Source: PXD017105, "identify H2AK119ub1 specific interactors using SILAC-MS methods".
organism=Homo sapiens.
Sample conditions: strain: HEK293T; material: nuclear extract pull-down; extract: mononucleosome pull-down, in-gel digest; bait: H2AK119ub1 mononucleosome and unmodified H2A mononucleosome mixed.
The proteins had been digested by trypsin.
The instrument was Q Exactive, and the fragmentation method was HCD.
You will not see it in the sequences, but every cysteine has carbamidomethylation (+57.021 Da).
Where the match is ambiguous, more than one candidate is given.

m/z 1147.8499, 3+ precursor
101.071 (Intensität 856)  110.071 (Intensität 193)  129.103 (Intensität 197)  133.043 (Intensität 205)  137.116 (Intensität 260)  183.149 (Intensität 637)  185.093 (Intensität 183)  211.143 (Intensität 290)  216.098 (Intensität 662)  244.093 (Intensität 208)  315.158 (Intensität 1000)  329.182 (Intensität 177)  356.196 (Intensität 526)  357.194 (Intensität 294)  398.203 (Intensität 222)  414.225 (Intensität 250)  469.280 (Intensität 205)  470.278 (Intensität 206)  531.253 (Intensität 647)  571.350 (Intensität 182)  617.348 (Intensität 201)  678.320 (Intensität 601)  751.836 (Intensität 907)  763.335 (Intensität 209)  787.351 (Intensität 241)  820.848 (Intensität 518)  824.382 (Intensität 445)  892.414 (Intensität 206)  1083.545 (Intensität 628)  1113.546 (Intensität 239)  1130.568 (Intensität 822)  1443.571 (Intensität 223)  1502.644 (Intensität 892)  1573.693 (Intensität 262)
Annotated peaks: a_1 at 101.071 | immonium H at 110.071 | immonium C(cam) at 133.043 | y_1-H2O at 137.116 | internal-PI-CO at 183.149 | internal-PI at 211.143 | b_2 at 216.098 | internal-QD at 244.093 | y_2 at 315.158 | b_3 at 329.182 | b_4-H2O at 398.203 | y_3 at 414.225 | y_12++ at 751.836 | b_13-H2O++ at 763.335 | y_13++ at 787.351 | b_14-H2O++ at 820.848 | y_15++ at 892.414 | y_12 at 1502.644 | y_13 at 1573.693
What it could be:
  QSLSCCVCGHLLQDPIAPTNSTCQHYVCK(+8) (0.90)
Elemental formula: C135[13C]6H225N41[15N]2O47S5 | Monoisotopic mass: 3440.5284 Da | Precursor mass error: -0.1 ppm | Explained intensity: 59% | Bond coverage: 7 of 28 | Protein match: E3 ubiquitin-protein ligase MSL2 (MSL2, Q9HCI7) | Neutral mass: 3440.528 Da | Order taken from the database: Q1-S2, S4-D14, P15-I16, P18-Y26, C28-K29